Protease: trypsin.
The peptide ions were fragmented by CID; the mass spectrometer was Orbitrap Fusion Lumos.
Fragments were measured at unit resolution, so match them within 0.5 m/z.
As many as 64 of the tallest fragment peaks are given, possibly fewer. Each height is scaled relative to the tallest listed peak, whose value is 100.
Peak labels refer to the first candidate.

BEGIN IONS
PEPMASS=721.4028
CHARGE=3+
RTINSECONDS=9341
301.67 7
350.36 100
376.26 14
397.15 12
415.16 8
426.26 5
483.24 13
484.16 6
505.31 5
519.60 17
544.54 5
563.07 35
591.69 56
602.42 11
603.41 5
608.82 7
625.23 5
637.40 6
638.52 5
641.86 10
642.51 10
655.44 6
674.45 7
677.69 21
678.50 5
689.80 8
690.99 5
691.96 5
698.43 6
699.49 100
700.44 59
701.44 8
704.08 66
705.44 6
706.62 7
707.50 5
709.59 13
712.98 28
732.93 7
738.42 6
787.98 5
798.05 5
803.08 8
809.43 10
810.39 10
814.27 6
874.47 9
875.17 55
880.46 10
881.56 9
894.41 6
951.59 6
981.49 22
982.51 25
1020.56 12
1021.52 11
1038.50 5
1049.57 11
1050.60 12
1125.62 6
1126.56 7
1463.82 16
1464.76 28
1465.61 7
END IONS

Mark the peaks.
376.26 y1 +K[TMT6plex]; 505.31 y2 +E; 602.42 y3 +P; 301.67 y3++; 699.49 y4 +P; 350.36 y4++; 591.69 y10++; 641.86 y11++ +T; 677.69 y12++ +A; 712.98 y13++ +A; 874.47 y16++ +PIL; 415.16 b4; 625.23 b6 +PI; 738.42 b7 +L; 809.43 b8 +A; 880.46 b9 +A; 981.49 b10 +T; 1038.50 b11 +G; 1125.62 b12 +S; 1463.82 b16; 704.08 y13-H2O++; 397.15 b4-H2O; 519.60 y8++ or b11++; 563.07 y9++ or b12++; 1020.56 y8-NH3 or b11-H2O; 603.41 y3 isotope; 700.44 y4 isotope

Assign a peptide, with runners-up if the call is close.
* [Acetyl]-AATEPILAATGSPAAVPPEK[TMT6plex] 99%

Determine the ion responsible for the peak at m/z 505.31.
Peak at m/z 505.31, assigned y2: the last 2 residues (EK), charge 1+.

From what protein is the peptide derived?
SCAN domain-containing protein 1 (SCAND1, P57086), residues 2 to 21.